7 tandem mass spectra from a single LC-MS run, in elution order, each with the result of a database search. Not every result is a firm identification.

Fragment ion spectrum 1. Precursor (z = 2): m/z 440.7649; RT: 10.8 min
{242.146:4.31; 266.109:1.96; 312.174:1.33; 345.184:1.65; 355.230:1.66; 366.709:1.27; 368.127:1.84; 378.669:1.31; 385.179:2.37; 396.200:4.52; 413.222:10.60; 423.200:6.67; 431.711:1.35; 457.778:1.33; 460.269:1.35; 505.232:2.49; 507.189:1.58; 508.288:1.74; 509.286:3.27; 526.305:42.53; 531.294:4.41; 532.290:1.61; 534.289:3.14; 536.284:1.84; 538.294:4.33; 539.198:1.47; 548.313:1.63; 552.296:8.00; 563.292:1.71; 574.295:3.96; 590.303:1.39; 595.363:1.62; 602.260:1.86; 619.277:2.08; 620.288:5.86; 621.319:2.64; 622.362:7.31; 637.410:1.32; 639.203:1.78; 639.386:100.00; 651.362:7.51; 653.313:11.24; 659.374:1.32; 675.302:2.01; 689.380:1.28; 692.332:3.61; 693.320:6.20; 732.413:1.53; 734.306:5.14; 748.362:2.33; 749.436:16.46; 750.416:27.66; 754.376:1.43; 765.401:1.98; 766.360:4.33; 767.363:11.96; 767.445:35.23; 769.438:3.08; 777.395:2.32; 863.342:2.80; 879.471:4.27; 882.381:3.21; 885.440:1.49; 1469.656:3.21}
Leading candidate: IQIITHR
Reliability: 99%
What each peak is: 242.146 = b2; 312.174 = y2; 355.230 = b3; 396.200 = y3-NH3; 413.222 = y3; 508.288 = y4-H2O; 526.305 = y4; 622.362 = y5-NH3; 639.386 = y5; 749.436 = y6-H2O; 750.416 = y6-NH3; 767.445 = y6

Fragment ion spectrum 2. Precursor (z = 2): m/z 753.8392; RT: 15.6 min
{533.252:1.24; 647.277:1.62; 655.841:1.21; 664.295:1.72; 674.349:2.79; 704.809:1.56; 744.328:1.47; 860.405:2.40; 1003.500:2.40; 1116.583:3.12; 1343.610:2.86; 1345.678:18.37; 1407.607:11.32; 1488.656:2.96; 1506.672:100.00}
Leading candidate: YPSGQNPVMSPDSK
Reliability: 90%
What each peak is: 533.252 = y5; 647.277 = b6; 664.295 = y6; 744.328 = b7; 860.405 = y8; 1343.610 = y13; 1506.672 = precursor

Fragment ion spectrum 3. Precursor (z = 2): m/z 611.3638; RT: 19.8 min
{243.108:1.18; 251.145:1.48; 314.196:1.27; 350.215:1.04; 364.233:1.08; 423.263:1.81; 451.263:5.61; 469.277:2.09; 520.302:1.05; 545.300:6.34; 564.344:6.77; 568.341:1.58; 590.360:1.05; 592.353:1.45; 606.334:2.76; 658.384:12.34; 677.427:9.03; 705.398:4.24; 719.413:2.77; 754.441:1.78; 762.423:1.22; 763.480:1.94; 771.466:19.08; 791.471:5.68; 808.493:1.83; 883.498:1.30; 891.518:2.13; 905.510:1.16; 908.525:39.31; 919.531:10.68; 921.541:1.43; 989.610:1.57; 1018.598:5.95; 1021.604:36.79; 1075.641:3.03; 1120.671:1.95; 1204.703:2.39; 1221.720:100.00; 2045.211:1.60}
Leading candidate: TVIHLINQVGK
Reliability: 99%
What each peak is: 243.108 = int(NQ); 350.215 = int(VIH); 364.233 = int(IHL); 451.263 = b4; 469.277 = int(LINQ); 545.300 = y5; 564.344 = b5; 658.384 = y6; 677.427 = b6; 754.441 = y7-NH3; 763.480 = a7; 771.466 = y7; 791.471 = b7; 908.525 = y8; 919.531 = b8; 1018.598 = b9; 1021.604 = y9; 1120.671 = y10; 1221.720 = precursor

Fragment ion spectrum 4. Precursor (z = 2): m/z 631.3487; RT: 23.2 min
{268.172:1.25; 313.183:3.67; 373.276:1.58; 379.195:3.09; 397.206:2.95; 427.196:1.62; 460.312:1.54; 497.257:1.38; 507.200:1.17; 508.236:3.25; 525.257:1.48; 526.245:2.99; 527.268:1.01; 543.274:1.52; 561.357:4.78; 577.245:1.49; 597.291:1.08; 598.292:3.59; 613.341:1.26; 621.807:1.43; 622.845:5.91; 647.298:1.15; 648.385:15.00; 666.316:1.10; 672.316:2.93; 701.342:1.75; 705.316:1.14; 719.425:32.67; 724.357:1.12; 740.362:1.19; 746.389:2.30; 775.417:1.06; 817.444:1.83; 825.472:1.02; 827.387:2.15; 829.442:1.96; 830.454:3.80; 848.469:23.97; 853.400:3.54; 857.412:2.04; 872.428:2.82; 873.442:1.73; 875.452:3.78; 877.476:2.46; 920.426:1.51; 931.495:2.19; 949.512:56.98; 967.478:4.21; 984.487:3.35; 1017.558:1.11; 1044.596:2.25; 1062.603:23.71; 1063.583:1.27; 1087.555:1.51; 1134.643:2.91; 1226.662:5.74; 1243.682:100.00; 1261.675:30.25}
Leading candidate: QAITEASTSILK
Reliability: 99%
What each peak is: 313.183 = b3; 373.276 = y3; 397.206 = b4-NH3; 460.312 = y4; 525.257 = b5-H2O; 526.245 = b5-NH3; 543.274 = b5; 561.357 = y5; 597.291 = b6-NH3; 622.845 = precursor-NH3²⁺; 648.385 = y6; 701.342 = b7; 719.425 = y7; 830.454 = y8-H2O; 848.469 = y8; 931.495 = y9-H2O; 949.512 = y9; 984.487 = b10-H2O; 1044.596 = y10-H2O; 1062.603 = y10

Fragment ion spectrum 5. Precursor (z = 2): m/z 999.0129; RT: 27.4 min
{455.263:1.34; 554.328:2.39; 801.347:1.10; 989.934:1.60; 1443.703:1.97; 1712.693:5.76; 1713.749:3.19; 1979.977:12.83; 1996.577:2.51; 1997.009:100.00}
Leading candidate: QAAALVGNHENTEVGAFLR
Reliability: 60%
What each peak is: 455.263 = b5; 554.328 = b6; 1443.703 = y13; 1997.009 = precursor

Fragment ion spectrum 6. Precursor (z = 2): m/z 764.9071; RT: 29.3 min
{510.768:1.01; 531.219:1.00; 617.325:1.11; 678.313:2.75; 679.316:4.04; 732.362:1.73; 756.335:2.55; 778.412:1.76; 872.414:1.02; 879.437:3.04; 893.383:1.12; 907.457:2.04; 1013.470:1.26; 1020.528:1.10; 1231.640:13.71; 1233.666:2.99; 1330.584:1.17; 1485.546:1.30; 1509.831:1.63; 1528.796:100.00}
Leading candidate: TPVPVQEAAQSFVR
Reliability: 60%
What each peak is: 778.412 = y7; 907.457 = y8; 1231.640 = y11

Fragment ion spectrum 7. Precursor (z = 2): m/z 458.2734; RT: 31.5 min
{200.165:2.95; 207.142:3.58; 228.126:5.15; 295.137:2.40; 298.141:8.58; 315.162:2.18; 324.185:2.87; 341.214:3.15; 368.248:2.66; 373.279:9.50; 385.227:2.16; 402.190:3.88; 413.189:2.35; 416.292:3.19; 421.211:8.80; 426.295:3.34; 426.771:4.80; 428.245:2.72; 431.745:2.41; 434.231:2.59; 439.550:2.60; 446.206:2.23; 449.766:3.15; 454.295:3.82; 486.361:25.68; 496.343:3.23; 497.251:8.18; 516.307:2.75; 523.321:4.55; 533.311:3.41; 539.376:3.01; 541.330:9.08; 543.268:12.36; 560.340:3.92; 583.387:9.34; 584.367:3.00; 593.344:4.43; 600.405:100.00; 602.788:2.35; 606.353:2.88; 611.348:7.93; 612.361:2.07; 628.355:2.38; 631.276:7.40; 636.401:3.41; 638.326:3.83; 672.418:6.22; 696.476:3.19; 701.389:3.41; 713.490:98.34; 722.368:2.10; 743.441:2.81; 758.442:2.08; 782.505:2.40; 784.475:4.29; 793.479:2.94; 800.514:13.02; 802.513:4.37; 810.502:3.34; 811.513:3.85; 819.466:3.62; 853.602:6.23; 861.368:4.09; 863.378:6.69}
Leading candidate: DSLNILLK
Reliability: 99%
What each peak is: 298.141 = b3-H2O; 315.162 = int(SLN); 341.214 = int(LNI); 373.279 = y3; 428.245 = int(SLNI); 449.766 = precursor-NH3²⁺; 486.361 = y4; 543.268 = b5; 583.387 = y5-NH3; 600.405 = y5; 713.490 = y6; 782.505 = y7-H2O; 800.514 = y7

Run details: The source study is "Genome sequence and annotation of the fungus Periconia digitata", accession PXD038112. Sample from Periconia digitata. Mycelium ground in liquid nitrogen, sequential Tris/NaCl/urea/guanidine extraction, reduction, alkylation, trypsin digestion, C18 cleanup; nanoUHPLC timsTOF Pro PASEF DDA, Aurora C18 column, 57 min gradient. Sample details: strain: Y3 (CNCM I-4278); material: mycelium. Proteins were digested with trypsin. The instrument used was timsTOF Pro.